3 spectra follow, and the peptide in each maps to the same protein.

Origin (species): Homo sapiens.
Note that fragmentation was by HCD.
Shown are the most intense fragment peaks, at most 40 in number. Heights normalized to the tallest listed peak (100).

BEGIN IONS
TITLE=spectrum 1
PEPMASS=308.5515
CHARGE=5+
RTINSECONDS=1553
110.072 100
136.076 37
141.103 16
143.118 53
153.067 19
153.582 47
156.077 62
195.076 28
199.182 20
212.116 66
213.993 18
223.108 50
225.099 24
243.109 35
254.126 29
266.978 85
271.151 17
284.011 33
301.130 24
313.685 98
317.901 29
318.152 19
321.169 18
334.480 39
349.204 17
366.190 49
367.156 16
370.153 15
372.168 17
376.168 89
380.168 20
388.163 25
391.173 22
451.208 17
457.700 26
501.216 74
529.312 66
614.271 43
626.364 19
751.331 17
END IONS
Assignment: NRPGLSYHYAHSH - 0.99
Annotation: 156.08 y1 +H, 243.11 y2 +S, 380.17 y3 +H, 451.21 y4 +A, 614.27 y5 +Y, 751.33 y6 +H, 376.17 y6++, 457.70 y7++ +Y, 501.22 y8++ +S, 334.48 y8+++, 271.15 b2 +NR, 225.10 y2-H2O, 254.13 b2-NH3, 301.13 int(YH), 370.15 int(SYH-H2O), 372.17 int(HYA), 388.16 int(SYH), 110.07 Imm-H, 136.08 Imm-Y

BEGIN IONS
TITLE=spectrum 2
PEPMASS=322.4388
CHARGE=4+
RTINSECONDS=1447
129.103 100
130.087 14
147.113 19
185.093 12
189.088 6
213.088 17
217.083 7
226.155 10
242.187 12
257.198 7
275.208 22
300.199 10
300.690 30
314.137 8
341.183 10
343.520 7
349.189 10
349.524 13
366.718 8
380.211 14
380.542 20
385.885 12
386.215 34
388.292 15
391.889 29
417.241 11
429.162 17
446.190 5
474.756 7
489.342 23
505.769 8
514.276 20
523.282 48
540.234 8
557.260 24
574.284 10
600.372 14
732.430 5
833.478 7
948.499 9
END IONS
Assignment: IKPDTDQTLKK - 0.99
Annotation: 147.11 y1 +K, 275.21 y2 +K, 388.29 y3 +L, 489.34 y4 +T, 732.43 y6 +DQ, 366.72 y6++, 833.48 y7 +T, 417.24 y7++, 948.50 y8 +D, 474.76 y8++, 523.28 y9++ +P, 349.19 y9+++, 391.89 y10+++ +K, 242.19 b2 +IK, 129.10 y1-H2O, 130.09 y1-NH3, 257.20 y2-H2O, 600.37 y5-NH3, 300.20 y5-H2O++, 300.69 y5-NH3++, 514.28 y9-H2O++, 185.09 int(PD-CO), 189.09 int(DT-CO), 213.09 int(PD), 217.08 int(DT), 226.16 int(KP), 314.14 int(PDT), 341.18 int(KPD), 429.16 int(PDTD), 446.19 int(TDQT), 349.52 y9+++ isotope

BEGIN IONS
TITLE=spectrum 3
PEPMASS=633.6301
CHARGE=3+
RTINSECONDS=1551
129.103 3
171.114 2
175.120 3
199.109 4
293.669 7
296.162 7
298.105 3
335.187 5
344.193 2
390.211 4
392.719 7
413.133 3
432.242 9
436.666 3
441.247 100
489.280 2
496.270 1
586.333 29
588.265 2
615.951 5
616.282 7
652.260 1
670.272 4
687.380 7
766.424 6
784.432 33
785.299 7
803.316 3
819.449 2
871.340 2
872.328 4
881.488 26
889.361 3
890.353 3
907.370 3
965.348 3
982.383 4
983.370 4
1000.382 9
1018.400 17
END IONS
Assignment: EGEDKEDSQPPTPVSQR - 0.99
Annotation: 175.12 y1 +R, 390.21 y3 +SQ, 489.28 y4 +V, 586.33 y5 +P, 293.67 y5++, 687.38 y6 +T, 344.19 y6++, 784.43 y7 +P, 392.72 y7++, 881.49 y8 +P, 441.25 y8++, 803.32 b7, 1018.40 b9 +SQ, 335.19 y6-H2O++, 766.42 y7-H2O, 432.24 y8-H2O++, 496.27 y9-H2O++, 298.11 b3-H2O, 413.13 b4-H2O, 670.27 b6-H2O, 785.30 b7-H2O, 872.33 b8-H2O, 436.67 b8-H2O++, 1000.38 b9-H2O, 171.11 int(PT-CO), 199.11 int(PT), 296.16 int(PPT)

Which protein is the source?
Zinc finger protein ubi-d4 (DPF2, Q92785).

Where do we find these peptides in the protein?
IKPDTDQTLKK (98-108), NRPGLSYHYAHSH (220-232), EGEDKEDSQPPTPVSQR (237-253).

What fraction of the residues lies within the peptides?
The protein has 391 residues and they cover 41 of them (10%).